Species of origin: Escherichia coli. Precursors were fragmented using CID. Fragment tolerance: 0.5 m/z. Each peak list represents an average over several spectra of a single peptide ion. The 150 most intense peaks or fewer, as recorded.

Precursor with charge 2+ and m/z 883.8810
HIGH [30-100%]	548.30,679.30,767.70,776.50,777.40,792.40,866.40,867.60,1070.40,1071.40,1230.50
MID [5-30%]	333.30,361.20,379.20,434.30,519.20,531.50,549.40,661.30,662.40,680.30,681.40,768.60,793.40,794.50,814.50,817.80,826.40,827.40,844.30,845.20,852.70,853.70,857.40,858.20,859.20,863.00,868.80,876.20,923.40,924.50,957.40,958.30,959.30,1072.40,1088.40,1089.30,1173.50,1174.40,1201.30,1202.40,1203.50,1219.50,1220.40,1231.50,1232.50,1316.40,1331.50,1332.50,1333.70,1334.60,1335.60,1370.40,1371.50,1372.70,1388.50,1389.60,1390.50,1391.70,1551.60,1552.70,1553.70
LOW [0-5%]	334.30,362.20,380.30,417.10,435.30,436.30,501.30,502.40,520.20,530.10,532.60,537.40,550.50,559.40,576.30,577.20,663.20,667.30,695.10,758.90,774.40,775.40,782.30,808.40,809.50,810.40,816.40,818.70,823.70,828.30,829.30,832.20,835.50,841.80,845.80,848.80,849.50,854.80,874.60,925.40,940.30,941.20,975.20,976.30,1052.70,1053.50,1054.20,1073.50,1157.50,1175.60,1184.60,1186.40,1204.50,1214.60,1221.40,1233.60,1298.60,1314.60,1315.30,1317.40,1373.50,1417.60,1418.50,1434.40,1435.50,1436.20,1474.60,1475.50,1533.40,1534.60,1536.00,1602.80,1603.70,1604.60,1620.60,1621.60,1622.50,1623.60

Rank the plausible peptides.
NTYGTGCFMLMNTGEK 99%

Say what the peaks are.
361.20: b3-H2O, 379.20: b3, 380.30: b3 isotope, 417.10: y4-NH3, 434.30: y4, 435.30: y4 isotope, 436.30: b4, 519.20: b5-H2O, 548.30: y5, 549.40: y5 isotope, 576.30: b6-H2O, 661.30: y6-H2O, 679.30: y6, 774.40: y7-H2O, 776.50: y14^2, 792.40: y7, 793.40: y7 isotope, 816.40: a8, 844.30: b8, 923.40: y8, 924.50: y8 isotope, 957.40: b9-H2O, 958.30: b9-NH3, 959.30: b9-NH3 isotope, 1070.40: y9, 1088.40: b10, 1089.30: b10 isotope, 1173.50: y10, 1174.40: y10 isotope, 1202.40: b11-NH3, 1203.50: b11-NH3 isotope, 1219.50: b11, 1220.40: b11 isotope, 1230.50: y11, 1231.50: y11 isotope, 1331.50: y12, 1332.50: y12 isotope, 1371.50: y13-NH3, 1372.70: y13-NH3 isotope, 1388.50: y13, 1389.60: y13 isotope, 1417.60: b13-NH3, 1418.50: b13-NH3 isotope, 1474.60: b14-NH3, 1551.60: y14, 1552.70: y14 isotope, 1620.60: b15, 1621.60: b15 isotope

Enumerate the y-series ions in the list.
y4, y5, y6, y7, y8, y9, y10, y11, y12, y13 and y14.

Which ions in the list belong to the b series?
b3, b4, b8, b10, b11 and b15.

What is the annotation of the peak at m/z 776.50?
It is y14^2 at m/z 776.50: the last 14 residues (YGTGCFMLMNTGEK), charge 2+.